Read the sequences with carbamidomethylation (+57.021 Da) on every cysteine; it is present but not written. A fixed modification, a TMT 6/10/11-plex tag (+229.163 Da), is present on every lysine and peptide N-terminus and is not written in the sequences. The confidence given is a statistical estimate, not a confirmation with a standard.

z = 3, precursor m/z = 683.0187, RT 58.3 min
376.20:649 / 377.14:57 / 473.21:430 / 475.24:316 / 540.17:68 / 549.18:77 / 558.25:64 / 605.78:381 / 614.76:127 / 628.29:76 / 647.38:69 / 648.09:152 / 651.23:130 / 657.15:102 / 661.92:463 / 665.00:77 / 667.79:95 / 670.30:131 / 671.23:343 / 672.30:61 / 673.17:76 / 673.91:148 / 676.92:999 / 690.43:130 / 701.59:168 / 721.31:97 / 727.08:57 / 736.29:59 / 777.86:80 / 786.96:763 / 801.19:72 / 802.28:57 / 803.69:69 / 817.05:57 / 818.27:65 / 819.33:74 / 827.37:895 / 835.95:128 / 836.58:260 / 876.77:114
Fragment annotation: {"376.20": "y1+", "475.24": "y2+", "690.43": "y4+", "819.33": "y5+", "671.23": "y10++", "614.76": "b9++", "736.29": "b11++", "786.96": "b12++", "836.58": "b13++", "549.18": "b8-H2O++", "605.78": "b9-H2O++", "670.30": "b10-H2O++", "777.86": "b12-H2O++", "827.37": "b13-H2O++", "676.92": "precursor-H2O+++", "377.14": "y1+ M+1"}
Matches:
1. ETSCSFSSLENTVK | good
Molecular formula: C81[13C]8H145N19[15N]2O31S | Monoisotopic mass: 2046.0345 Da | Precursor error: -0.1 ppm | Share of listed intensity explained: 65% | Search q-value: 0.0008 | Source protein: Interactor protein for cytohesin exchange factors 1 (Ipcef1, Q5DU31) | Protein positions: 165-178 | Observed mass: 2046.034 Da | Residues whose order the peaks leave open: E1-C4, S5-L9

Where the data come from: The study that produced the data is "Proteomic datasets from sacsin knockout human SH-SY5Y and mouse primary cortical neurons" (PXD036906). In terms of species, the sample is from Mus musculus. The study asks how loss of sacsin, the protein mutated in the inherited cerebellar ataxia ARSACS, causes cellular deficits. Sacsin knockout and wild type human SH-SY5Y cells and mouse primary cortical neurons were profiled by proteome, phosphoproteome, kinome and surfaceome analyses. The single run here is a TMT-multiplexed primary neuron proteome search result that combines both genotypes. Protease: trypsin. The method of fragmentation was CID. Fragments were measured at unit resolution, so match them within 0.5 m/z.